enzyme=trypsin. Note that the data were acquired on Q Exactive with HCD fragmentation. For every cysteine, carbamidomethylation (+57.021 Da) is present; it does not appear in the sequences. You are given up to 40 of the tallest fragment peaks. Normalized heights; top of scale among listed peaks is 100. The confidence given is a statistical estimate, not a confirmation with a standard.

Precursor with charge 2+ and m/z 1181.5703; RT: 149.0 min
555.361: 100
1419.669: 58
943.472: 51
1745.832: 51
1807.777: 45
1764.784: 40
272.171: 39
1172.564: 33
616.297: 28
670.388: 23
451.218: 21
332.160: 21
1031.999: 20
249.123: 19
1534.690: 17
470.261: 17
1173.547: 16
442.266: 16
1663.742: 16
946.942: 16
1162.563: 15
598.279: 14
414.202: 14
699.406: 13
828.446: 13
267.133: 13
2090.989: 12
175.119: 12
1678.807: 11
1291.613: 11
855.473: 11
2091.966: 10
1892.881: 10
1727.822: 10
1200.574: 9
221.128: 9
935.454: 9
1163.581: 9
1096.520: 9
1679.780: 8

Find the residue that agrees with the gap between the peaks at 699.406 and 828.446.
For a gap of 129.040, the match is glutamate (E), with residue mass 129.043.

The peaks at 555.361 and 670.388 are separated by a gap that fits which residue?
The interval measures 115.027 and matches asparagine (N) with deamidation, residue mass 115.027.

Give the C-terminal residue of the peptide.
Arginine [R].

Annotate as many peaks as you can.
175.12  y1+
272.17  y2+
442.27  a5+
470.26  b5+
555.36  y5+
670.39  y6+
699.41  b7+
828.45  b8+
855.47  y8+
943.47  b9+
946.94  y17++
1032.00  y19++
1096.52  y20++
1162.56  y10+
1172.56  precursor-H2O++
1200.57  b12+
1291.61  y11+
1419.67  y13+
1534.69  y14+
1663.74  y15+
1764.78  y16+
1807.78  b17+
1892.88  y17+
2090.99  b20+

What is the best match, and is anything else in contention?
VAEGLKTEDGAECFNAN[Deamidated]GLIPR - 99%